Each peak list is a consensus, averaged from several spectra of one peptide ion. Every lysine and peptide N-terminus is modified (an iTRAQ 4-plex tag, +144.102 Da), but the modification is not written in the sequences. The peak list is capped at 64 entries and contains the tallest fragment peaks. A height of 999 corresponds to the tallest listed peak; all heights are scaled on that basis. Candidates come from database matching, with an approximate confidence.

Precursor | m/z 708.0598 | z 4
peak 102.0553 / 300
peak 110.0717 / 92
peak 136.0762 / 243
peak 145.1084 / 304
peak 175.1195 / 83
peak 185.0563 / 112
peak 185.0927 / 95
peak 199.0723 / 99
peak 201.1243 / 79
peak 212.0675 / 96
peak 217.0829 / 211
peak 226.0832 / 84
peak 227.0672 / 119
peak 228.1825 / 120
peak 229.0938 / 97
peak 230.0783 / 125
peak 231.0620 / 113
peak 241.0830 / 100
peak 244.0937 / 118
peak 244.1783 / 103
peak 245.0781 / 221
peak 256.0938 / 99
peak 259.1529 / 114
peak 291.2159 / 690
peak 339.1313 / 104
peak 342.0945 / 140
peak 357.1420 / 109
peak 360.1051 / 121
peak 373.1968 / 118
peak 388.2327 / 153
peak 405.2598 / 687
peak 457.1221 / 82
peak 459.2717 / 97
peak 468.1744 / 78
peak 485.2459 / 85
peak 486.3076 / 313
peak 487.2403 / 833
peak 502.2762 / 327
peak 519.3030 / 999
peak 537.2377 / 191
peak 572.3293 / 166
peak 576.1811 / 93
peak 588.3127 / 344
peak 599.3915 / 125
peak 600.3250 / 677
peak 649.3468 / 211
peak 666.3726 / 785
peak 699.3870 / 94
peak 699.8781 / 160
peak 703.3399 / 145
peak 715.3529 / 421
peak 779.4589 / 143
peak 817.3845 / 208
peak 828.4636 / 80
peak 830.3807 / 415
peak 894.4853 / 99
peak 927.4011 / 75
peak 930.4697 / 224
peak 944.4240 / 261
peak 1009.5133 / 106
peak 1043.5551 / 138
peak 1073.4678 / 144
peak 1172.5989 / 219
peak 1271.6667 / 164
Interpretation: NNNIDDNEEDGTTDEDDLFNNK - secure, 99%
Molecular formula: C108[13C]6H173N31[15N]2O51; Calculated mass: 2828.2100 Da; Matched intensity: 69%; Cleavages seen: 15 of 21; Order taken from the database: E9-E15
Ions assigned: 519.3030 -> y3; 487.2403 -> b3; 666.3726 -> y4; 291.2159 -> y1; 405.2598 -> y2; 600.3250 -> b4; 715.3529 -> b5; 830.3807 -> b6; 502.2762 -> y3-17; 145.1084 -> tag ion; 102.0553 -> immonium E; 944.4240 -> b7; 245.0781 -> internal ED; 649.3468 -> y4-17; 217.0829 -> internal TD; 572.3293 -> a4; 388.2327 -> y2-17; 1073.4678 -> b8; 779.4589 -> y5; 342.0945 -> internal DED-18; 230.0783 -> internal DN; 360.1051 -> internal DED; 227.0672 -> internal ED-18; 373.1968 -> b2; 244.0937 -> internal NE; 259.1529 -> b1; 231.0620 -> internal DD; 1009.5133 -> y7; 894.4853 -> y6; 199.0723 -> internal TD-18; 229.0938 -> internal NN; 226.0832 -> internal NE-18; 927.4011 -> b7-17

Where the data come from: The sample was prepared from Plasmodium falciparum. Fragmentation was carried out by HCD.